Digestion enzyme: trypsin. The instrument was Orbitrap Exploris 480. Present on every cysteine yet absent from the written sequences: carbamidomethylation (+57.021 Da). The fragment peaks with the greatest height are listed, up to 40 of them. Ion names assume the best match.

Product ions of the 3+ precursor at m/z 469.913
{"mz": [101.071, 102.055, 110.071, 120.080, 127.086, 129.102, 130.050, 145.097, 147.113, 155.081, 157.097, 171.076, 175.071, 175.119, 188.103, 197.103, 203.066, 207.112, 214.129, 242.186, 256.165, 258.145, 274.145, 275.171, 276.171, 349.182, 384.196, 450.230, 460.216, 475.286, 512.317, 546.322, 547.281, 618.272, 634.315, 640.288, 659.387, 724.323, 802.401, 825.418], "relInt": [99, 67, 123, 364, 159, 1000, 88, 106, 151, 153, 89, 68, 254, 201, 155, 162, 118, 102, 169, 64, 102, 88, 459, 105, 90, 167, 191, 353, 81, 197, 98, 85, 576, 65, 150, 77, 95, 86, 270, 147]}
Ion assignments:
175.119 → y1
349.182 → y3
450.230 → y4
547.281 → y5
274.145 → y5²⁺
634.315 → y6
802.401 → y8
203.066 → b2
460.216 → b4-H2O
175.071 → a2
276.171 → int FK
120.080 → immonium F
Peptide matches: {"DSFKKPASPTSSR": 0.99}
Molecular formula: C60H98N18O21
Intensity explained: 43%
Bond coverage: 7 of 12
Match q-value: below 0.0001
Neutral mass: 1406.717 Da
Order not fixed by the main ion series: D1-S2, F3-K5, P6-A7